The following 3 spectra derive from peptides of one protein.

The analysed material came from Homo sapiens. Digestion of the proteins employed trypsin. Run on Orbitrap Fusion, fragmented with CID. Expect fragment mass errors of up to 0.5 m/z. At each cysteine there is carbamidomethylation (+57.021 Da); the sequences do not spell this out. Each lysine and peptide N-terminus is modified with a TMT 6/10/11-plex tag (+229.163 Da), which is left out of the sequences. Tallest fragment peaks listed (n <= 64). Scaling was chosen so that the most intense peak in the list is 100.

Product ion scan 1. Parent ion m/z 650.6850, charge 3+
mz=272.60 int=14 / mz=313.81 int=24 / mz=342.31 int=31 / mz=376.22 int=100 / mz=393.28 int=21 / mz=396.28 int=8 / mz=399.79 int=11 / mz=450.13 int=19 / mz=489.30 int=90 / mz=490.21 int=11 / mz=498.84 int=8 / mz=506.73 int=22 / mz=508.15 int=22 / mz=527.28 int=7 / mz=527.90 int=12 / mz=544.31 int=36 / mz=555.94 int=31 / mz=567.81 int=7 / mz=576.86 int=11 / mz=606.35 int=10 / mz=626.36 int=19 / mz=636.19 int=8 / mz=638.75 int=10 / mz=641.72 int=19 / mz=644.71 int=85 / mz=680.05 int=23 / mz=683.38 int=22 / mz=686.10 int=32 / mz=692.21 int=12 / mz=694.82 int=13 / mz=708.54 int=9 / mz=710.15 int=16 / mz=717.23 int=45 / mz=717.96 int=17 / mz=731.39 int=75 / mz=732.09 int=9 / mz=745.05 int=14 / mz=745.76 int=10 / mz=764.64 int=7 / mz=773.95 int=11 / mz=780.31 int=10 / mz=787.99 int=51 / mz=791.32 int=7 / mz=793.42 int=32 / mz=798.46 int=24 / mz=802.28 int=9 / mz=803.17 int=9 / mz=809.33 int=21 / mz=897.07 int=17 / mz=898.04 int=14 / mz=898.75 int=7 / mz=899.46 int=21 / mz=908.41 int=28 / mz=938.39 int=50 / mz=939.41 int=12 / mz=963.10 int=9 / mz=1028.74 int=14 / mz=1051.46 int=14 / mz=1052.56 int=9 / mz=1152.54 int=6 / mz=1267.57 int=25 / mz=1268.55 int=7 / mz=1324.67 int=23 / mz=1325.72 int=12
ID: DFMSVELTDGHIK
ID confidence: 0.99
Labelled peaks: y3++ at 313.81, y4++ at 342.31, y1+ at 376.22, y5++ at 399.79, y6++ at 450.13, y2+ at 489.30, y2+ isotope at 490.21, y7++ at 506.73, b8-H2O++ at 567.81, b8++ at 576.86, y3+ at 626.36, precursor-H2O+++ at 644.71, y4+ at 683.38, b4-H2O+ at 692.21, b4+ at 710.15, b11++ at 731.39, b12++ at 787.99, b5-H2O+ at 791.32, y5+ at 798.46, b5+ at 809.33, y6+ at 899.46, b6+ at 938.39, b6+ isotope at 939.41, b7+ at 1051.46, b7+ isotope at 1052.56, b8+ at 1152.54, b9+ at 1267.57, b9+ isotope at 1268.55, b10+ at 1324.67, b10+ isotope at 1325.72

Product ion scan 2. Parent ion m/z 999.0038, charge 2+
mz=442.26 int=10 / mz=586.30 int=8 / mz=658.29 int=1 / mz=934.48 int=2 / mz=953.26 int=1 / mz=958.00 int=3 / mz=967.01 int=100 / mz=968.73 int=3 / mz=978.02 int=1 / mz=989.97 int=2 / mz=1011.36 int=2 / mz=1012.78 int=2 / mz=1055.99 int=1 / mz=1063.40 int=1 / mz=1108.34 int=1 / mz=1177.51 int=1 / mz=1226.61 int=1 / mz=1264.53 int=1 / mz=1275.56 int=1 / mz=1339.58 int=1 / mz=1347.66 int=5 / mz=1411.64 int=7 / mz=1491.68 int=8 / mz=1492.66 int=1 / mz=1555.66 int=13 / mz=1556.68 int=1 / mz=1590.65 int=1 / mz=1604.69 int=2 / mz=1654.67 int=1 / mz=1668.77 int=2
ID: IQDM[Oxidation]SGWYLTDLPGR
ID confidence: 0.99
Labelled peaks: y4+ at 442.26, b3+ at 586.30, y6+ at 658.29, b7+ at 1063.40, b9+ at 1339.58, y12+ at 1411.64, b11+ at 1555.66, b11+ isotope at 1556.68, b12+ at 1668.77

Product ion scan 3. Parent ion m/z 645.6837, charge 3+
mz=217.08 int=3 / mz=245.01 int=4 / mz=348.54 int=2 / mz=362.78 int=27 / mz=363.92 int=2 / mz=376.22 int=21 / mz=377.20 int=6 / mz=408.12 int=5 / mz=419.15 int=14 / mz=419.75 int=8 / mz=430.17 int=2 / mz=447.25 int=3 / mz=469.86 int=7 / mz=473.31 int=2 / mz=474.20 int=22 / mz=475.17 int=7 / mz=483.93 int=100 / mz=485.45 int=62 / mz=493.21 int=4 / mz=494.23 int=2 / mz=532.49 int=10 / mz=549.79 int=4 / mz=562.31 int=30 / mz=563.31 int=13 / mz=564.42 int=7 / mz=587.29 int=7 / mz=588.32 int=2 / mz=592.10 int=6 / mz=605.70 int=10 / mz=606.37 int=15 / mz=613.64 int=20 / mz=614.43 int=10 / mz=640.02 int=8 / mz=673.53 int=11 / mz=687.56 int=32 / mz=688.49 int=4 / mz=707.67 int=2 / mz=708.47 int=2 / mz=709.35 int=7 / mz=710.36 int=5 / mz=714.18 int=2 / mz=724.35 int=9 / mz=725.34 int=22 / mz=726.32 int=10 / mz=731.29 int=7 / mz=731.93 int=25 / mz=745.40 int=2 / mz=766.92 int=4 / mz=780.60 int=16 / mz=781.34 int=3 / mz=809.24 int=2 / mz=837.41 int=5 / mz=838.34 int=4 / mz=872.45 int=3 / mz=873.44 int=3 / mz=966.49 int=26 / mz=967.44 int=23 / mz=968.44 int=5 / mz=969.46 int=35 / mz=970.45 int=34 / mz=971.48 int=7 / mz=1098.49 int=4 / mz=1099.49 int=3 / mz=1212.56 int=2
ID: EDLHLEPFYWK
ID confidence: 0.99
Labelled peaks: b4++ at 362.78, y1+ at 376.22, y1+ isotope at 377.20, b5++ at 419.15, b2+ at 474.20, b2+ isotope at 475.17, b6++ at 483.93, y5++ at 485.45, b7++ at 532.49, y6++ at 549.79, y2+ at 562.31, y2+ isotope at 563.31, b3+ at 587.29, b3+ isotope at 588.32, b8++ at 605.70, b9++ at 687.56, b4+ at 724.35, y3+ at 725.34, y3+ isotope at 726.32, y9++ at 731.29, b10++ at 780.60, b5+ at 837.41, y4+ at 872.45, b6+ at 966.49, y5+ at 969.46, y6+ at 1098.49, y6+ isotope at 1099.49

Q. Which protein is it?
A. Laminin subunit alpha-2 (LAMA2, P24043).